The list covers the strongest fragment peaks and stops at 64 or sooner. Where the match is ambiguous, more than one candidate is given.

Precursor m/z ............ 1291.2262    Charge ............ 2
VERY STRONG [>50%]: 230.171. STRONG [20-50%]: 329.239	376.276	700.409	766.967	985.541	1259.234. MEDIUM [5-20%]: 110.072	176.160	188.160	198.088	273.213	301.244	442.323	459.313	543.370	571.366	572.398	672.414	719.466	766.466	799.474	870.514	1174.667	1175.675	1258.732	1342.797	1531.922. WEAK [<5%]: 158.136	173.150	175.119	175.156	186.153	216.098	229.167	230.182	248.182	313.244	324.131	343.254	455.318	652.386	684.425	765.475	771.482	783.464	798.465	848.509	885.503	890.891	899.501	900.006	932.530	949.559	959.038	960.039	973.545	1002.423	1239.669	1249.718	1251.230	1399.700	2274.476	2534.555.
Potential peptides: {"[TMT6plex]-VLEEVADK[TMT6plex]PQ[Deamidated]TEFLM[Oxidation]K[TMT6plex]": "70%", "[TMT6plex]-VLEEVADK[TMT6plex]PQTEFLM[Oxidation]K[TMT6plex] as its M+1 isotope": "25%"}
Deamidation and a 13C precursor both add about 1 Da.
Protein: Tripartite motif-containing protein 72 (Trim72, Q1XH17)
Organism: Mus musculus
Neutral mass: 2580.438 Da
Assignments, assuming the first: 230.17 [whole tag], 301.24 [a1], 329.24 [b1], 376.28 [y1], 442.32 [b2], 459.31 [y2-CH4SO], 543.37 [a3], 571.37 [b3], 572.40 [y3-CH4SO], 672.41 [a4], 700.41 [b4], 719.47 [y4-CH4SO], 771.48 [a5], 783.46 [y4], 799.47 [b5], 848.51 [y5-CH4SO], 870.51 [b6], 949.56 [y6-CH4SO], 985.54 [b7], 1259.23 [parent-CH4SO++], 1342.80 [b8]

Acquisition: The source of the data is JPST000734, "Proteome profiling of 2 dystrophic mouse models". Derived from Mus musculus. Sample details: strain: C57BL/6 background; material: tibialis anterior muscle; health: mixed: healthy and Duchenne muscular dystrophy models; time: 16 weeks of age; multiplexed genotypes: wild type, mdx, mdx52 (3 mice each); fraction: IEF fraction 45. Protease for the digest: trypsin. Peptides were fragmented with HCD and the spectra were recorded on Q Exactive.